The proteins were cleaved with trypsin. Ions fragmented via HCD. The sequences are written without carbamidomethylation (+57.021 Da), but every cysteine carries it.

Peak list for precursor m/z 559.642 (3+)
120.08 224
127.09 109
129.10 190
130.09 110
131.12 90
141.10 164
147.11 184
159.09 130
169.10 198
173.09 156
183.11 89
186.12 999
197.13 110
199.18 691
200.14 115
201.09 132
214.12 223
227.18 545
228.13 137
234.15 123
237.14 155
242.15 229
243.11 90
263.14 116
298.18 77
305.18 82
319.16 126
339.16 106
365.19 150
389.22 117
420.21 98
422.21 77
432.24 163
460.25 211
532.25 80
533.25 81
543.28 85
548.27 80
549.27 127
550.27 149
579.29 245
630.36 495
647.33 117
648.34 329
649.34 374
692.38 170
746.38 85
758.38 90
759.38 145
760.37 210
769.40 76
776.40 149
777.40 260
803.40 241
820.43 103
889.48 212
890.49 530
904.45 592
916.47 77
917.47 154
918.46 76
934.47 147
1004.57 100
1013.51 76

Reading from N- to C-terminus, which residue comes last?
Lysine [K].

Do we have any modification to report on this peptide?
Nope.

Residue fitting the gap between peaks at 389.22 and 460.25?
The gap is 71.03, which matches alanine (A), residue mass 71.04.

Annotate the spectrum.
y1 (147.11) | y4 (389.22) | y5 (460.25) | y7 (630.36) | b2 (237.14) | b3 (365.19) | b5 (579.29) | b6 (692.38) | b7 (820.43) | b8 (934.47) | y1-H2O (129.10) | y1-NH3 (130.09) | y2-H2O (200.14) | b7-NH3 (803.40) | b8-H2O (916.47) | internal GIA (242.15) | internal AGN (243.11)

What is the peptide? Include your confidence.
VHQVDIQNIGIAGNAK
Certainty: 0.99
Another precursor seems to contribute: NVTGWQLGDK, charge 2, m/z 559.29; its peaks: b2 (214.12) | y3 (319.16) | y4 (432.24) | y6 (746.38) | y8 (904.45)